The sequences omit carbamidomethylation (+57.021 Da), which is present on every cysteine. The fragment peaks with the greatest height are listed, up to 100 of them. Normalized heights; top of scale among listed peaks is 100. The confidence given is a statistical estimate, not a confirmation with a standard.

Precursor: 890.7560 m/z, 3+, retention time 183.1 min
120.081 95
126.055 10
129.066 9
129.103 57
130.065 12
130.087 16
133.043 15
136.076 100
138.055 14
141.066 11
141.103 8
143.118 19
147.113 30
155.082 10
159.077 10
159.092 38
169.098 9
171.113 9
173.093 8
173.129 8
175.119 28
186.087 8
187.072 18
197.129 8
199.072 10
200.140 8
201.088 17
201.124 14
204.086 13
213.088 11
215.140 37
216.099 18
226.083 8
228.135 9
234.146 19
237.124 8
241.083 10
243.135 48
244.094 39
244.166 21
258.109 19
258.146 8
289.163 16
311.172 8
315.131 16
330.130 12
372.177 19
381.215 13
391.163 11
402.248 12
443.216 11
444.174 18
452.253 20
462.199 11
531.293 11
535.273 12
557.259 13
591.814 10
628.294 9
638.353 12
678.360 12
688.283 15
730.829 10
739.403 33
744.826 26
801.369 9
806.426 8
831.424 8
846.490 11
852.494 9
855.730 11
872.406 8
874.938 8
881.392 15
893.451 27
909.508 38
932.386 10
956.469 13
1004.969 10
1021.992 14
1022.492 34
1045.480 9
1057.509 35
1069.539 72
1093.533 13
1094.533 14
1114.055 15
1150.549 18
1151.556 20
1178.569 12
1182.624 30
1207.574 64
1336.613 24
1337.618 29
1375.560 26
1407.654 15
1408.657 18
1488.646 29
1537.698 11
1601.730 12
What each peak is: 136.08 [Imm-Y], 120.08 [Imm-F], 1069.54 [y10], 129.10 [y1-H2O], 243.14 [int(EL)], 244.09 [int(DQ)], 909.51 [y9], 215.14 [int(IT)], 1057.51 [y19++], 1022.49 [y18++ iso1], 739.40 [y7], 147.11 [y1], 1182.62 [y11], 1488.65 [b13], 744.83 [b13++], 1375.56 [b12], 452.25 [y4], 143.12 [int(GI-CO)], 258.11 [int(QE)], 234.15 [y2], 216.10 [int(DQ-CO)], 444.17 [b4], 187.07 [b2], 315.13 [b3], 130.09 [y1-NH3], 688.28 [b12++], 881.39 [b15++], 133.04 [Imm-C(cam)], 1114.06 [y20++], 1021.99 [y18++], 381.22 [y3], 956.47 [y17++], 557.26 [b5], 638.35 [y6], 1601.73 [b14], 535.27 [y10++], 1178.57 [y21++], 591.81 [y11++], 159.08 [a2], 628.29 [b6], 228.14 [int(NI)], 801.37 [b14++], 171.11 [int(GI)], 852.49 [y8], 258.15 [int(SVA)], 831.42 [y15++], 874.94 [y16++], 197.13 [int(IT-H2O)], 200.14 [int(NI-CO)]
What it could be:
1) ADQELAMYSHDNIICGITSVAFSK (confidence 99%)
Mass error: -0.1 ppm; Explained intensity: 61%; Cleavages seen: 19 of 23; Protein's organism: Bombyx mori; Stretches of unproven order: A1-D2, H10-N12, S19-V20

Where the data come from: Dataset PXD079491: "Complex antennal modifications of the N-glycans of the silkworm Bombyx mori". The material is from Bombyx mori. Experimental condition: extract: HILIC glycopeptide enrichment, trypsin in-solution digest. The sample was digested using trypsin. MS2 spectra: HCD, acquired on Q Exactive HF.